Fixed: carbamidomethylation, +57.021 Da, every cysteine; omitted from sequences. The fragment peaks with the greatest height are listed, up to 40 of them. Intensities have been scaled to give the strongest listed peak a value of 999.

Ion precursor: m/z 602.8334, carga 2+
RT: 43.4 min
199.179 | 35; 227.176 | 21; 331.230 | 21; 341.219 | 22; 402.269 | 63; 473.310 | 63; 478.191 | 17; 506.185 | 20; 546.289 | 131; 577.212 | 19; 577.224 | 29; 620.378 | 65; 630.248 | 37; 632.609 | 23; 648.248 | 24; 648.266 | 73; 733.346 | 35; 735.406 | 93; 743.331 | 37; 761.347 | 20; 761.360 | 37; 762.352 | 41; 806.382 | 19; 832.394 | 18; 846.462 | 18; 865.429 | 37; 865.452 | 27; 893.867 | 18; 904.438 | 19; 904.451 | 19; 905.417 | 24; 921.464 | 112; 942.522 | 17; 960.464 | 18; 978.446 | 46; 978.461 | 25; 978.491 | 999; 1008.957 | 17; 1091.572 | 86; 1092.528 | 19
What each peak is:
199.179	a2
227.176	b2
341.219	b4
546.289	y11++
620.378	y6
735.406	y7
904.438	y9-NH3
921.464	y9
978.491	y10
1091.572	y11
Peptide candidates: {"IIGGEDGFVKGL": "confident, 98%"}
Chemical formula: C55H89N13O17; Theoretical neutral mass: 1203.6499 Da; Intensity explained: 64%; Cleavages seen: 6 of 11; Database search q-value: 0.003; Observed mass: 1203.652 Da; Termini: one end was not made by the enzyme

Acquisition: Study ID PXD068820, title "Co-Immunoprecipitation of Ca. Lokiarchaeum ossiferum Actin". Organism: Candidatus Lokiarchaeum ossiferum. Recorded for this sample: material: formaldehyde-crosslinked cell lysate; treatment: anti-Lokiactin antibody pull-down; extract: immunoprecipitation, on-bead digest. Proteins were cut into peptides with trypsin. The measurements were made on timsTOF HT.